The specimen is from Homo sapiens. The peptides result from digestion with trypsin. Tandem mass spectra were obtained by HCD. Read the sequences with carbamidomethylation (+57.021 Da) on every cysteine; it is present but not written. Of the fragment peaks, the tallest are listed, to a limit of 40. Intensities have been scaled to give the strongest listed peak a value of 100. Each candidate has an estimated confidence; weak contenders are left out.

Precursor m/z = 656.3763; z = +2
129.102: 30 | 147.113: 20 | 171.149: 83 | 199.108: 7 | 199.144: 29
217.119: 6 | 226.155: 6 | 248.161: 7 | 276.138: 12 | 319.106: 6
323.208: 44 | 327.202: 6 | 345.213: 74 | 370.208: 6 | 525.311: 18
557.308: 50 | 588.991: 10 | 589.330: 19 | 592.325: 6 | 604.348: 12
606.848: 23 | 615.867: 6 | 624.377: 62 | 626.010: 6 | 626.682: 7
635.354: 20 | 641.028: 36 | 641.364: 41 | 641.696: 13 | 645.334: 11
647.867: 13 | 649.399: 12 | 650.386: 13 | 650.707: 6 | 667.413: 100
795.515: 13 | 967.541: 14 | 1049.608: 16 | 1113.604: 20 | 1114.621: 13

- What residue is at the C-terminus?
  Lysine, written K.

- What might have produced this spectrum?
  VVGNM[Oxidation]KPPKPTK - 0.99

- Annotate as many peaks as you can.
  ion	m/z
y1-H2O	129.102
y1	147.113
a2	171.149
internal PT	199.108
b2	199.144
internal KP	226.155
y2	248.161
internal M[Oxidation]K	276.138
internal GNM[Oxidation]	319.106
internal KPP	323.208
y3-H2O	327.202
y3	345.213
b4	370.208
y10-CH4SO 2+	525.311
y10 2+	557.308
y11 2+	606.848
precursor-CH4SO 2+	624.377
b6	645.334
precursor-NH3 2+	647.867
y6-H2O	649.399
y6-NH3	650.386
y6	667.413
y7	795.515
b9	967.541
y10-CH4SO	1049.608
y10	1113.604